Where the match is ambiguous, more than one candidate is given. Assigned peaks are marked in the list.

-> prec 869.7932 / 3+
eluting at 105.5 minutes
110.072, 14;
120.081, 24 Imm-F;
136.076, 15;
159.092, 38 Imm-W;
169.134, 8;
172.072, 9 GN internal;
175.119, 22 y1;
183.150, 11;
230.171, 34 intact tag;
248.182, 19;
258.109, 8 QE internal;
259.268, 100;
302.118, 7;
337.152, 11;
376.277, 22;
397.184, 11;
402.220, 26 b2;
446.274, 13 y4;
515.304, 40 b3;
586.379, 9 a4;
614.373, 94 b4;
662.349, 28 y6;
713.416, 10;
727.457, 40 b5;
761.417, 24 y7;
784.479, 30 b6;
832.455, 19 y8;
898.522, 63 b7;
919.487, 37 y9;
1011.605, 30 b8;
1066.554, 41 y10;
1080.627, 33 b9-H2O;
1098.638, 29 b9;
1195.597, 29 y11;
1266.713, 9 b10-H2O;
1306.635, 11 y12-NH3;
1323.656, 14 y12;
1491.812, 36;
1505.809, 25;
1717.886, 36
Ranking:
#1 (tmt)-GDIVIGNLSWQEFSAVSESALR	99%
Mods: a TMT 6/10/11-plex tag on the N-terminus | Monoisotopic mass: 2606.3543 Da | Precursor mass error: +1.3 ppm | Bond coverage: 17 of 21 | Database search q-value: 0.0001 | Stretches of unproven order: G1-D2, S17-E18, S19-L21

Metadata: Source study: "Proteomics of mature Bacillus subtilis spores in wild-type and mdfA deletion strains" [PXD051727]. Sample source (organism): Bacillus subtilis PY79. The study asks how metabolic differentiation during sporulation, which depends on the mdfA (yjbA) gene, affects the proteome of mature Bacillus subtilis spores. Wild-type and mdfA deletion spores were labelled with two TMT10plex tags (129C and 130N), combined, and split into eight high-pH reversed-phase fractions. The sample: strain: PY79; material: mature spores; extract: high pH reversed-phase peptide fraction; fraction: 5. Digestion of the proteins employed trypsin. Which instrument? Orbitrap Fusion.